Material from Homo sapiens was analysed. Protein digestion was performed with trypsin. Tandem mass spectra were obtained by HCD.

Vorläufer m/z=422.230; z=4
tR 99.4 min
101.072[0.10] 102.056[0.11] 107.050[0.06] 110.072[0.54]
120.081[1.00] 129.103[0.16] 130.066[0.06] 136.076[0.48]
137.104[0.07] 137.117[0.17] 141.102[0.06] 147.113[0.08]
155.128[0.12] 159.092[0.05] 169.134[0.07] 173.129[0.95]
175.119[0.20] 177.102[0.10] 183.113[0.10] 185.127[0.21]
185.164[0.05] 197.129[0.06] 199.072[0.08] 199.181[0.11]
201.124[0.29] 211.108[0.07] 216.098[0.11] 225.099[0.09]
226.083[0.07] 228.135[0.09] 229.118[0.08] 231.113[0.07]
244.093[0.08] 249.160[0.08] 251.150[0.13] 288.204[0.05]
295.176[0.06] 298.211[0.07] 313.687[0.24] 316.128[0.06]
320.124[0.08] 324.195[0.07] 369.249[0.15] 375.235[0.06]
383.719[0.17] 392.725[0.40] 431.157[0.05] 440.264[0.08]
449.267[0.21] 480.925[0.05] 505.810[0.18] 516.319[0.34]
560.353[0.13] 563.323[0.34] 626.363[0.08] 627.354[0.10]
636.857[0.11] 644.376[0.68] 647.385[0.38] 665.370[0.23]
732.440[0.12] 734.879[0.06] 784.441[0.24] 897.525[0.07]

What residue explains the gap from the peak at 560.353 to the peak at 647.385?
Subtraction gives 87.032, which matches the residue mass of serine (S) (87.032).

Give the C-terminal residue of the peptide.
Arginine, i.e. R.

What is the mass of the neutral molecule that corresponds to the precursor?
Result 1684.891 Da; calc: (m/z − 1.00728) × 4.

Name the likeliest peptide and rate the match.
INEGFDLLHSGKSIR
How sure: 99%
Competing matches: none

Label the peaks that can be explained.
102.056 immonium E | 110.072 immonium H | 120.081 immonium F | 173.129 int(SI-CO) | 175.119 y1 | 183.113 int(SI-H2O) | 201.124 int(SI) | 211.108 b2-NH3 | 216.098 int(NE-CO) | 225.099 int(HS) | 226.083 int(NE-H2O) | 228.135 b2 | 229.118 int(DL) | 244.093 int(NE) | 251.150 int(LH) | 288.204 y2 | 320.124 int(GFD) | 324.195 y6++ | 375.235 y3 | 383.719 y7-H2O++ | 392.725 y7++ | 440.264 y8-H2O++ | 449.267 y8++ | 505.810 y9++ | 560.353 y5 | 563.323 y10++ | 636.857 y11++ | 647.385 y6 | 665.370 y12++ | 784.441 y7 | 897.525 y8

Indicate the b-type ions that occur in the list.
b2.